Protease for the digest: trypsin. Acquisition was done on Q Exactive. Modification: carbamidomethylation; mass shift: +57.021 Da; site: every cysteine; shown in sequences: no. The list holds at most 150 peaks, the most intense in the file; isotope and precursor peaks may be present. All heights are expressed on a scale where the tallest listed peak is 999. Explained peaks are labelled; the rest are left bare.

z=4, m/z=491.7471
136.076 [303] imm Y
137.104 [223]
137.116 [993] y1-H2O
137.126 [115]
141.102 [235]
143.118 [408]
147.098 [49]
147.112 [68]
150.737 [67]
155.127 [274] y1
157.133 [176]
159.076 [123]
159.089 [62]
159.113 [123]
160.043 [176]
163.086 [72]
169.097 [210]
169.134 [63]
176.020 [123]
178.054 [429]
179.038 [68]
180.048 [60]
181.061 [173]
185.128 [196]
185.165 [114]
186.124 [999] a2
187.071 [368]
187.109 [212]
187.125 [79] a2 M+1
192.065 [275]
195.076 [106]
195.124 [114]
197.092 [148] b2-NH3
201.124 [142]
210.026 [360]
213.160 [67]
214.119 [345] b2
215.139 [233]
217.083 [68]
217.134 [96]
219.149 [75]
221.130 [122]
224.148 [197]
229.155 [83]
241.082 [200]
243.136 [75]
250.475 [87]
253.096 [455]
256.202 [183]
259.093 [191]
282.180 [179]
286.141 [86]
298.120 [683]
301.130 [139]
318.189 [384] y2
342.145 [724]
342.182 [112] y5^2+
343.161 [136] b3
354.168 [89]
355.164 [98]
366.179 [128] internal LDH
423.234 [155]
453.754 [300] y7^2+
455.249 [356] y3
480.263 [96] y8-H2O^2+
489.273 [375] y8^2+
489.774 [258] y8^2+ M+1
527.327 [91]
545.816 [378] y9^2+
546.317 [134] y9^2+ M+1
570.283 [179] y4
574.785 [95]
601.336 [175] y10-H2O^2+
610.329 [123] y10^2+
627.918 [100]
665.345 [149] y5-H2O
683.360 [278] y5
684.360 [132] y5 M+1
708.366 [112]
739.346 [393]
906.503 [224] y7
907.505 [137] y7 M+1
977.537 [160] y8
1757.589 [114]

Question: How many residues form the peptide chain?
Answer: Peptide length = 17 residues.

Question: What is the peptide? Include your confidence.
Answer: NVESGEEELASK[Label:13C(6)15N(2)]LDHYK[Label:13C(6)15N(2)] 99%

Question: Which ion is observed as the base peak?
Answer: m/z 186.124, ion a2, the first 2 residues (NV), charge 1+, minus CO.

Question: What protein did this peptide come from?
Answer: Serine/threonine-protein phosphatase PGAM5, mitochondrial (PGAM5, Q96HS1), residues 77 to 93.

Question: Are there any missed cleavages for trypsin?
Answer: No, none.